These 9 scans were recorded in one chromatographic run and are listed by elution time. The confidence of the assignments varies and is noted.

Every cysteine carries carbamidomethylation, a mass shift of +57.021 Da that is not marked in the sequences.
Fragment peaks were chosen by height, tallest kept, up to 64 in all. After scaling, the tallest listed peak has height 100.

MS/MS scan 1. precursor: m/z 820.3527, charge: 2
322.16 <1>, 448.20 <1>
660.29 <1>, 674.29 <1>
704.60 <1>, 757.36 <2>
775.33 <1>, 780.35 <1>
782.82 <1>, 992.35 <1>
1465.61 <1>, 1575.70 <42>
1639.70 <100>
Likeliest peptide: VEEVRDAM(ox)ENEM(ox)R (possible)
Observed mass: 1638.691 Da
Annotated peaks:
322.16 y2
1465.61 b12
1639.70 p

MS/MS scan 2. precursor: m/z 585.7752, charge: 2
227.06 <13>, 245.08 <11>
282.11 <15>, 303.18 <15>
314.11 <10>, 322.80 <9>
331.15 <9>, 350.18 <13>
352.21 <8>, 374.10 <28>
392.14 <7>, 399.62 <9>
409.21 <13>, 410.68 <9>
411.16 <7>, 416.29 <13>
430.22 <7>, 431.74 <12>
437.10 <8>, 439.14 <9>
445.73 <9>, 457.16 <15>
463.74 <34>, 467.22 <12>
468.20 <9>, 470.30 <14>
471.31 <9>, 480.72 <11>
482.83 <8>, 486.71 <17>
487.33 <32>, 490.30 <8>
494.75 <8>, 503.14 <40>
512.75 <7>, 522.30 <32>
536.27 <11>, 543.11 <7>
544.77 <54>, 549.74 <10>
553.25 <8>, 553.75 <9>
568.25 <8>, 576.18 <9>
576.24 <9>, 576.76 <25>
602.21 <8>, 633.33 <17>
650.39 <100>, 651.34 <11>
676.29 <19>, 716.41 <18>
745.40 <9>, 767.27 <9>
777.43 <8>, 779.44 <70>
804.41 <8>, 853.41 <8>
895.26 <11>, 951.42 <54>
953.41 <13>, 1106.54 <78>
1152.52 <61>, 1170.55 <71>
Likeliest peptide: EDM(ox)EYALRK (confident)
Modified residues: oxidation on M3 | Monoisotopic mass: 1169.5387 Da | Observed mass: 1169.536 Da
Annotated peaks:
416.29 y3
487.33 y4
650.39 y5
779.44 y6
463.74 y7++
245.08 b2
470.30 y4-NH3
431.74 y7-CH4SO++
227.06 b2-H2O
374.10 b3-H2O
457.16 b4-CH4SO
503.14 b4-H2O
576.76 p-H2O++

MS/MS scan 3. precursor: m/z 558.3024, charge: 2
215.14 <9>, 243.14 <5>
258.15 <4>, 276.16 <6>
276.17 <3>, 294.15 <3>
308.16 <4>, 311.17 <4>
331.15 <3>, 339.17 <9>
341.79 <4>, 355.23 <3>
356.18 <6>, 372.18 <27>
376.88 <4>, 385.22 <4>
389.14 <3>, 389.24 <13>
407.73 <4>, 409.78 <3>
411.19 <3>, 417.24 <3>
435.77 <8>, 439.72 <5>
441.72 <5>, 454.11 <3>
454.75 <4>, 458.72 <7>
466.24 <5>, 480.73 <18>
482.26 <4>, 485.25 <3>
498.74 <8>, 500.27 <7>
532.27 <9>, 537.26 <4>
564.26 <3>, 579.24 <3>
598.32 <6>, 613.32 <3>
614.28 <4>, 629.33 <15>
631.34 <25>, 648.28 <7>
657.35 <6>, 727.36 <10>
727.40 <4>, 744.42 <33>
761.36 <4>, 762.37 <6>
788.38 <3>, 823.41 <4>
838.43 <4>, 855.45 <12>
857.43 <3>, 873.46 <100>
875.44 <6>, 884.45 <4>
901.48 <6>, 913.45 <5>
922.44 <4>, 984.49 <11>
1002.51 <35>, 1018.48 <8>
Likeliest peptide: LEELNQLEK (confident)
Modified residues: none | Monoisotopic mass: 1114.5870 Da | Source protein: Urotensin 2B (UTS2B, E1BJI3) | Observed mass: 1114.590 Da
Annotated peaks:
276.16 y2
389.24 y3
631.34 y5
744.42 y6
873.46 y7
1002.51 y8
372.18 b3
485.25 b4
727.36 b6
500.27 y4-NH3
613.32 y5-H2O
855.45 y7-H2O
984.49 y8-H2O
823.41 b7-NH3

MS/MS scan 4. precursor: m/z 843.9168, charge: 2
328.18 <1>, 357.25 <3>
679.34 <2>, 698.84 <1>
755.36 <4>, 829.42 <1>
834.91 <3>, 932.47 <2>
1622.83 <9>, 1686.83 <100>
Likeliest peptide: TLDRPGDLGEM(ox)EPLK (possible)
Observed mass: 1685.819 Da
Annotated peaks:
357.25 y3
932.47 y8
679.34 y12++
755.36 b7
834.91 p-H2O++
1686.83 p

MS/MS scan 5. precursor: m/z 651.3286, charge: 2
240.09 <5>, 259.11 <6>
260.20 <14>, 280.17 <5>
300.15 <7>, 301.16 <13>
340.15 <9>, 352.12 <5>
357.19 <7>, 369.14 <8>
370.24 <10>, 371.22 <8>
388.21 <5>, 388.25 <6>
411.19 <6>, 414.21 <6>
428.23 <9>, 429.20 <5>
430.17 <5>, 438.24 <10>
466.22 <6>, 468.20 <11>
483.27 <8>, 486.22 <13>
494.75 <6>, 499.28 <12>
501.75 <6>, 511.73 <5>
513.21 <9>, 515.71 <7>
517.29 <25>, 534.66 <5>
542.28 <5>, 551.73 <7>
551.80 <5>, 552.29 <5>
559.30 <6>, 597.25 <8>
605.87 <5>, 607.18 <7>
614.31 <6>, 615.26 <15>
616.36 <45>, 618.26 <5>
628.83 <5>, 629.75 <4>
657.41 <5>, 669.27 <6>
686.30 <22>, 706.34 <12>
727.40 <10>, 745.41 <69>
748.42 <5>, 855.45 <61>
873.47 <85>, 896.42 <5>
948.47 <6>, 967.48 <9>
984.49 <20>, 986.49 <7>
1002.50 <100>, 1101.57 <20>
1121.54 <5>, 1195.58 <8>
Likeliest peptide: AEVEQEVEQLK (confident)
Modified residues: none | Monoisotopic mass: 1300.6511 Da | Source protein: Optineurin (OPTN, Q3ZC32) | Observed mass: 1300.643 Da
Annotated peaks:
260.20 y2
388.25 y3
517.29 y4
616.36 y5
745.41 y6
873.47 y7
1002.50 y8
501.75 y8++
1101.57 y9
300.15 b3
429.20 b4
686.30 b6
370.24 y3-H2O
371.22 y3-NH3
499.28 y4-H2O
727.40 y6-H2O
855.45 y7-H2O
428.23 y7-H2O++
984.49 y8-H2O
542.28 y9-H2O++
411.19 b4-H2O
669.27 b6-NH3
486.22 internal-EVEQ

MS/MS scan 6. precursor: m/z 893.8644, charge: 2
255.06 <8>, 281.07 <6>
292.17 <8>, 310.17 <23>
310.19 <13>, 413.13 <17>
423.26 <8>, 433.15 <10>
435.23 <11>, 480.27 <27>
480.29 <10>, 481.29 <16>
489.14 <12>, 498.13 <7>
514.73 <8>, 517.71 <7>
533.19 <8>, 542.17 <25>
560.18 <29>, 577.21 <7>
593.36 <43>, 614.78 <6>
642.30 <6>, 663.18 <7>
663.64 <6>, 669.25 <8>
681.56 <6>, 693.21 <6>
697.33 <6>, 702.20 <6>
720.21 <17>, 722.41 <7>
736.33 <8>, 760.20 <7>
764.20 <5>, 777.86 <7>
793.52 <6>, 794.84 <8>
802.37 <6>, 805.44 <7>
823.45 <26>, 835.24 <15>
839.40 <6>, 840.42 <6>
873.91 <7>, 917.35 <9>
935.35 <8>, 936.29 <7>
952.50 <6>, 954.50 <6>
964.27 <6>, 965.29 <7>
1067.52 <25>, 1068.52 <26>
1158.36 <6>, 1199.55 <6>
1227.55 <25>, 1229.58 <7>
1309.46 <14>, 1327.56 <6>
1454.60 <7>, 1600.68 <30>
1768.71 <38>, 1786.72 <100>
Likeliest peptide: ADEDECDETELGLYK (confident)
Modified residues: only the fixed ones | Monoisotopic mass: 1785.7251 Da | Source protein: E3 ubiquitin-protein ligase UHRF1 (UHRF1, A7E320) | Observed mass: 1785.714 Da
Annotated peaks:
310.17 y2
423.26 y3
480.27 y4
593.36 y5
722.41 y6
823.45 y7
952.50 y8
1067.52 y9
1227.55 y10
1600.68 y13
560.18 b5
720.21 b6
835.24 b7
964.27 b8
805.44 y7-H2O
1454.60 y12-NH3
413.13 b4-H2O
542.17 b5-H2O
702.20 b6-H2O
936.29 a8
1786.72 p
1068.52 y9 iso1

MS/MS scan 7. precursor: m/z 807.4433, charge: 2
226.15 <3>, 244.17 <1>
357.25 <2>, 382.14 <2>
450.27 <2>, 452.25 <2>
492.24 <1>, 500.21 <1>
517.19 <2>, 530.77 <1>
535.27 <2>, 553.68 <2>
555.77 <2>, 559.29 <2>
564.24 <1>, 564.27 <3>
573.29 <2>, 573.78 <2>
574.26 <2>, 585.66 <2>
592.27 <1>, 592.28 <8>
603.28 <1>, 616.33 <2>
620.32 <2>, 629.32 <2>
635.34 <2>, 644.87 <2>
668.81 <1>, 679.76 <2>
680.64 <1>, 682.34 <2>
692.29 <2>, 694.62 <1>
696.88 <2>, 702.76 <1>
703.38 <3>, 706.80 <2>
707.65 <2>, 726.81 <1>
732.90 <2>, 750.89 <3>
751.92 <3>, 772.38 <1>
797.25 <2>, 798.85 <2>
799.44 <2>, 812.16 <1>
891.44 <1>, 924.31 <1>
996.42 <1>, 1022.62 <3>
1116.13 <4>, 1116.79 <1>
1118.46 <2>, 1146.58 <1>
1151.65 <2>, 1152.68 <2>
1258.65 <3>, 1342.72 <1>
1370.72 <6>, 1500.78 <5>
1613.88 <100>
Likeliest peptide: IPDHEPTPGVTILPK (probable)
Modified residues: none | Monoisotopic mass: 1612.8825 Da | Source protein: Ribosome binding protein 1 (RRBP1, F1MDC1) | Observed mass: 1612.872 Da
Annotated peaks:
244.17 y2
357.25 y3
1022.62 y10
1151.65 y11
644.87 y12++
1500.78 y14
592.28 b5
629.32 b12++
1370.72 b13
226.15 y2-H2O
574.26 b5-H2O
620.32 b12-H2O++
564.27 a5
1342.72 a13
1613.88 p

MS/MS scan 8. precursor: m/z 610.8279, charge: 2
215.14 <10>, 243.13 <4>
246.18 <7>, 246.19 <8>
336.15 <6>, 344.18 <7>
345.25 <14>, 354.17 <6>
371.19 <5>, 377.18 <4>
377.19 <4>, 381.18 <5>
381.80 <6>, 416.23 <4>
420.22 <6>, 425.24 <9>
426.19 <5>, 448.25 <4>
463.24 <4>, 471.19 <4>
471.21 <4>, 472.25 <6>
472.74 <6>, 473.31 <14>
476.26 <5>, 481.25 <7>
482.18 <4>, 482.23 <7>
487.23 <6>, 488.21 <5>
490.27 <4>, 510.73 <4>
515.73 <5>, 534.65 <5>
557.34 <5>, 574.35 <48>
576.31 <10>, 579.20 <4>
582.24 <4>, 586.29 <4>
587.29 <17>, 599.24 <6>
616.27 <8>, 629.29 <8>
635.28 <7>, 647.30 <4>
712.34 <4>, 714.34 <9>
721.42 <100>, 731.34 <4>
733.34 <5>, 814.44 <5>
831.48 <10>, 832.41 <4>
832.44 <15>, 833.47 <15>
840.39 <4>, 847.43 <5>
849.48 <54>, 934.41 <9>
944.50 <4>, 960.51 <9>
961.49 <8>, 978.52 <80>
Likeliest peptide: ELEQFTQVVK (confident)
Modified residues: none | Monoisotopic mass: 1219.6449 Da | Source protein: NADH dehydrogenase [ubiquinone] 1 beta subcomplex subunit 10 (NDUFB10, Q02373) | Observed mass: 1219.641 Da
Annotated peaks:
246.19 y2
345.25 y3
473.31 y4
574.35 y5
721.42 y6
849.48 y7
425.24 y7++
978.52 y8
243.13 b2
647.30 b5
831.48 y7-H2O
832.44 y7-NH3
416.23 y7-H2O++
960.51 y8-H2O
961.49 y8-NH3
481.25 y8-NH3++
354.17 b3-H2O
482.23 b4-H2O
629.29 b5-H2O
731.34 b6-NH3
215.14 a2
344.18 a3
371.19 internal-LEQ
377.18 internal-QFT

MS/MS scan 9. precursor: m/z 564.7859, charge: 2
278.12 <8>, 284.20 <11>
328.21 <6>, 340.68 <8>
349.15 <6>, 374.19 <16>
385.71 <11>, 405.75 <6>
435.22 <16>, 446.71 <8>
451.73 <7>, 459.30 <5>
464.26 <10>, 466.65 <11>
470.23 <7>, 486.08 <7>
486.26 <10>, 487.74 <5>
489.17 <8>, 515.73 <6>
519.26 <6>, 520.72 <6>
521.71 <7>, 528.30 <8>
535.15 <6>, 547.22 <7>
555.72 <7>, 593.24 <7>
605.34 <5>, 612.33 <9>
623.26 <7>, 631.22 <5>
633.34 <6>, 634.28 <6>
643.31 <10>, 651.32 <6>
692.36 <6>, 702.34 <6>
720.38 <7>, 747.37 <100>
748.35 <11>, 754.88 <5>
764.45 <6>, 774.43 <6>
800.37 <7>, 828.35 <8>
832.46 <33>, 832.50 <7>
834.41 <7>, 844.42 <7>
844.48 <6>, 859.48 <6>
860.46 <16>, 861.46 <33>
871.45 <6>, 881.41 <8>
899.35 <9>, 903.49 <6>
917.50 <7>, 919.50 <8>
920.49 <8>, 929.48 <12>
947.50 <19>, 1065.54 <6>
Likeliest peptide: LDRTFNISY (confident)
Modified residues: none | Monoisotopic mass: 1127.5611 Da | Source protein: NADH dehydrogenase [ubiquinone] 1 beta subcomplex subunit 4 (NDUFB4, P48305) | Observed mass: 1127.557 Da
Annotated peaks:
643.31 y5
486.26 b4
633.34 b5
747.37 b6
374.19 b6++
860.46 b7
947.50 b8
929.48 b8-H2O
605.34 a5
832.46 a7
919.50 a8
519.26 internal-RTFN

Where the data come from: Species: Bos taurus. The study follows proteome changes across preimplantation development of bovine embryos produced in vivo in superovulated, inseminated donor cows. Pools of embryos at successive stages (8-12 cell, morula, compact morula, blastocyst in these runs) were compared by label-free spectral counting, with pairwise comparisons between consecutive stages. Conditions of this sample: strain: Holstein (donor dams); material: pooled embryos; setting: developed in vivo; time: blastocyst. For digestion, trypsin was used. The instrument used was timsTOF Pro.